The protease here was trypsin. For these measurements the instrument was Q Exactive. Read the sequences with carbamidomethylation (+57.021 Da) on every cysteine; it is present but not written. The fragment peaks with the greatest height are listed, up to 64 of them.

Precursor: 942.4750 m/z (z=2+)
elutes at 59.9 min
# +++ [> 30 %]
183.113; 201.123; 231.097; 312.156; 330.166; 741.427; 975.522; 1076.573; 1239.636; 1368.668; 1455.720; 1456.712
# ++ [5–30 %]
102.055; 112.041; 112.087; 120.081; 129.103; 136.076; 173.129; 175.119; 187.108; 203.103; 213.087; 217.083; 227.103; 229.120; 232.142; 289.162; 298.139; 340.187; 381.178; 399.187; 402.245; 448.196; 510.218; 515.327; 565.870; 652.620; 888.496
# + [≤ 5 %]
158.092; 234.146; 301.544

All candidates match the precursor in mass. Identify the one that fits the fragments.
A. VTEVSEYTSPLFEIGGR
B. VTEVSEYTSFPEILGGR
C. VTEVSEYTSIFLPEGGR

Chosen: B (VTEVSEYTSFPEILGGR).

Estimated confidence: 99%
Fragment assignments:
mz,ion
102.055,Imm-E
112.087,Imm-R-NH3
120.081,Imm-F
136.076,Imm-Y
158.092,y1-NH3
173.129,a2
175.119,y1
183.113,b2-H2O
187.108,int. VS
201.123,b2
203.103,int. TE-CO
213.087,int. TE-H2O
217.083,int. SE
227.103,int. PE
229.120,int. EV
231.097,int. TE
232.142,y2
289.162,y3
312.156,b3-H2O
330.166,b3
340.187,int. PEI
402.245,y4
515.327,y5
741.427,y7
888.496,y8
975.522,y9
1076.573,y10
1239.636,y11
1368.668,y12
1455.720,y13
1456.712,y13 13C